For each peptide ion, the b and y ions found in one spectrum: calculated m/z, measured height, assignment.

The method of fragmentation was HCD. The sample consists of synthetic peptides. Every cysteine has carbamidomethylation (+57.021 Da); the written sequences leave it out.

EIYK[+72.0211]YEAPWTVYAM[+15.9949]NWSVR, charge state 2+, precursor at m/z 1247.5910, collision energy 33
175.119	999	y1+
243.134	152	b2+
1452.705	628	b11+
1615.768	282	b12+
1888.869	213	y15+

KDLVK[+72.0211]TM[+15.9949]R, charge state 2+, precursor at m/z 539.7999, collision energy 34
175.119	246	y1+
244.129	503	b2+
357.213	369	b3+
623.318	525	y4+
722.387	490	y5+
835.471	999	y6+

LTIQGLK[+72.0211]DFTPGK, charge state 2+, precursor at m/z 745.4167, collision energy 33
147.113	144	y1+
204.134	151	y2+
215.139	305	b2+
301.187	999	y3+
328.223	24	b3+
402.235	201	y4+
432.727	21	y7++
456.282	24	b4+
513.303	30	b5+
549.303	112	y5+
581.809	39	y10++
638.351	16	y11++
664.330	176	y6+
864.446	192	y7+
941.530	22	b8+
977.530	103	y8+
1034.552	533	y9+
1162.610	151	y10+
1275.694	93	y11+
1376.742	25	y12+

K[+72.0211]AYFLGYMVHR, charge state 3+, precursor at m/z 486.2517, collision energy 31
156.593	89	y2++
175.119	875	y1+
206.127	78	y3++
271.647	131	y4++
272.160	529	b2+
312.178	773	y2+
348.192	70	b5++
353.179	170	y5++
381.689	149	y6++
411.246	999	y3+
435.224	731	b3+
438.231	124	y7++
511.766	38	y8++
542.287	964	y4+
582.292	398	b4+
593.297	59	y9++
628.816	24	y10++
695.376	39	b5+
705.350	374	y5+
752.398	218	b6+
762.372	848	y6+
875.456	467	y7+
915.461	41	b7+
1022.524	167	y8+
1046.502	4	b8+

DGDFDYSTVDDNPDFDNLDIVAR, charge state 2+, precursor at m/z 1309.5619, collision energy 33
175.119	580	y1+
246.156	335	y2+
288.083	614	b3+
345.224	317	y3+
458.309	999	y4+
550.178	455	b5+
573.336	471	y5+
713.241	286	b6+
800.462	377	y7+
1062.558	339	y9+
1274.638	688	y11+
1618.734	251	y14+

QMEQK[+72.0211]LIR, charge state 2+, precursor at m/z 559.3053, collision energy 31
175.119	999	y1+
260.106	61	b2+
288.203	273	y2+
365.235	99	y5++
389.149	170	b3+
401.287	353	y3+
517.208	199	b4+
601.403	364	y4+
717.324	30	b5+
729.462	288	y5+
858.504	467	y6+
989.545	68	y7+

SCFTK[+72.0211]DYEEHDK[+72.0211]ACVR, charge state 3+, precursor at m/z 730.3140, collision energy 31
175.119	999	y1+
274.187	201	y2+
348.655	11	b5++
395.138	37	b3+
410.703	8	y6++
543.753	187	y8++
696.302	205	b5+
811.329	16	b6+
897.902	33	y13++
1232.478	40	b9+

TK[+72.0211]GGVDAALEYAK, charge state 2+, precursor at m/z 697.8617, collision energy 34
147.113	151	y1+
218.150	113	y2+
302.171	368	b2+
359.193	132	b3+
381.213	206	y3+
416.214	60	b4+
510.256	197	y4+
623.340	125	y5+
647.338	34	y12++
694.377	106	y6+
765.414	128	y7+
772.384	24	b8+
880.441	214	y8+
979.509	68	y9+
1014.510	17	b10+
1036.531	143	y10+
1093.552	999	y11+
1293.668	22	y12+

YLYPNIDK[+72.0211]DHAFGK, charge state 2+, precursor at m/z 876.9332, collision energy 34
147.113	263	y1+
204.134	298	y2+
277.155	999	b2+
351.203	280	y3+
422.240	208	y4+
440.218	194	b3+
551.780	28	y9++
559.299	442	y5+
608.801	53	y10++
657.328	529	y11++
674.326	202	y6+
738.859	96	y12++
874.442	220	y7+
989.469	385	y8+
1102.553	219	y9+
1216.596	272	y10+
1313.648	815	y11+
1476.712	90	y12+

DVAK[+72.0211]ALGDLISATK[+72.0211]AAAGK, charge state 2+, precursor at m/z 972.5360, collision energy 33
147.113	336	y1+
204.134	229	y2+
215.103	491	b2+
275.171	347	y3+
286.140	392	b3+
346.208	304	y4+
417.246	385	y5+
486.256	652	b4+
557.293	465	b5+
617.362	281	y6+
670.377	177	b6+
718.409	399	y7+
789.446	159	y8+
842.425	83	b8+
876.479	723	y9+
955.509	159	b9+
989.563	412	y10+
1068.594	68	b10+
1102.647	268	y11+
1217.674	317	y12+
1274.695	999	y13+
1387.779	479	y14+
1458.816	779	y15+

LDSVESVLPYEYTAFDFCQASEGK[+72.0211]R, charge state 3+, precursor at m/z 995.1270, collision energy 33
175.119	487	y1+
229.118	369	b2+
316.150	475	b3+
375.235	116	y2+
415.219	154	b4+
432.257	813	y3+
544.261	105	b5+
561.299	330	y4+
631.293	124	b6+
648.331	999	y5+
719.368	927	y6+
730.362	182	b7+
843.446	126	b8+
847.427	668	y7+
1103.562	49	b10+
1232.604	45	b11+

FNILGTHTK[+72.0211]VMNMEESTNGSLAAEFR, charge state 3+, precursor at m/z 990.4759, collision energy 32
175.119	357	y1+
226.119	63	y3++
262.119	999	b2+
322.187	514	y2+
375.203	420	b3+
392.211	22	b7++
451.230	305	y3+
488.287	16	b4+
522.267	529	y4+
533.270	90	y10++
542.793	71	b9++
592.327	83	b10++
593.304	542	y5+
646.356	66	b6+
706.388	516	y6+
714.869	16	b12++
780.389	154	b13++
783.415	69	b7+
793.420	207	y7+
850.442	660	y8+
884.462	80	b8+
964.485	667	y9+
1043.483	34	y18++
1065.532	466	y10+
1084.579	386	b9+
1152.564	678	y11+
1183.647	349	b10+
1224.580	11	b22++
1281.607	383	y12+
1314.688	240	b11+
1354.655	41	y24++
1410.650	182	y13+
1411.676	103	y25++
1541.690	17	y14+
1688.813	81	b14+
1817.856	44	b15+
1885.842	15	y17+